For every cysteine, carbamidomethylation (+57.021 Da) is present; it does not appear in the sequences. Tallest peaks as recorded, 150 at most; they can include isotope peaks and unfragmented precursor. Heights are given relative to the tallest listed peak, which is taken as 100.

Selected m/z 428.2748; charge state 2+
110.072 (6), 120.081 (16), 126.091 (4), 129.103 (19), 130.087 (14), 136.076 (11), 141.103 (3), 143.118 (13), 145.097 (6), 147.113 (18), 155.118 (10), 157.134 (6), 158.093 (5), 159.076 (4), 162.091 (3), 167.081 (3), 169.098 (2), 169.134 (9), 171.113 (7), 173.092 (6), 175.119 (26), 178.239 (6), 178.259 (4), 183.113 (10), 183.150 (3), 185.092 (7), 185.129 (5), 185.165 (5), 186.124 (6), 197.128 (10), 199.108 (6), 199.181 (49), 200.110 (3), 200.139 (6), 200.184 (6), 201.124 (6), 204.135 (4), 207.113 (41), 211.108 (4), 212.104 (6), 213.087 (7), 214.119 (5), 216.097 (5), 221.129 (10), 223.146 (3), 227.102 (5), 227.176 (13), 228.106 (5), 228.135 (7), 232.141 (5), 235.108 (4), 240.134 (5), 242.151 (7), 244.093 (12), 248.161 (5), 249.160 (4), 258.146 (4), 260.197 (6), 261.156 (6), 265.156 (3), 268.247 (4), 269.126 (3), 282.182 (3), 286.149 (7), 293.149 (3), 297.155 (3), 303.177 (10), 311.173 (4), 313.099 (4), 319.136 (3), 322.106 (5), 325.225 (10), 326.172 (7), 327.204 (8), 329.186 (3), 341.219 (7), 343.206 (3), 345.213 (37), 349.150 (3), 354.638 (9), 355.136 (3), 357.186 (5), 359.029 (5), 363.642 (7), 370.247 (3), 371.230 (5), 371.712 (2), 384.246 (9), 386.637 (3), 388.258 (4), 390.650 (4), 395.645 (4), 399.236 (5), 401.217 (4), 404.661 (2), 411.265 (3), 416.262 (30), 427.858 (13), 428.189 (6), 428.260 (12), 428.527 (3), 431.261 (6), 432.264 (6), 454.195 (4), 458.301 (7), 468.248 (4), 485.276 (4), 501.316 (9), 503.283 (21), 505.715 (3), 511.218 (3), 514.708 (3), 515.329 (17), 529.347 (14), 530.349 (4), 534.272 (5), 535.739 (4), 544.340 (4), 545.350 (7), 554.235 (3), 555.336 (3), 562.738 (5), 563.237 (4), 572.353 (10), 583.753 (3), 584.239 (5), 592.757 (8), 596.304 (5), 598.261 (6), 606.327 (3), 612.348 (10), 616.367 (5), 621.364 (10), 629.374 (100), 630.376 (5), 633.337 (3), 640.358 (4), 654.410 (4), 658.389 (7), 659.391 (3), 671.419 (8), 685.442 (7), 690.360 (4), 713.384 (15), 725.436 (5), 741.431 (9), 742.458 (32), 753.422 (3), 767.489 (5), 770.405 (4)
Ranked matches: {"LLNVLQR": 0.99}
Monoisotopic mass: 854.5338 Da | Error: +1.5 ppm | Intensity explained: 28% | Bond coverage: 6 of 6 | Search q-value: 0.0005 | Neutral mass: 854.535 Da
Labelled peaks: y1-NH3 at 158.09; y1 at 175.12; a2 at 199.18; a2 13C at 200.18; b2 at 227.18; y2-NH3 at 286.15; y2 at 303.18; LNV internal at 327.20; b3 at 341.22; y3-NH3 at 399.24; y3 at 416.26; y4 at 515.33; y5-NH3 at 612.35; y5 at 629.37; y5 13C at 630.38; y6-NH3 at 725.44; y6 at 742.46

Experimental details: Sampled organism(s): Moorella thermoacetica ATCC 39073. The sample: strain: ATCC 39073. The peptides come from proteins digested with trypsin. Note that the data were acquired on Orbitrap Fusion Lumos with HCD fragmentation.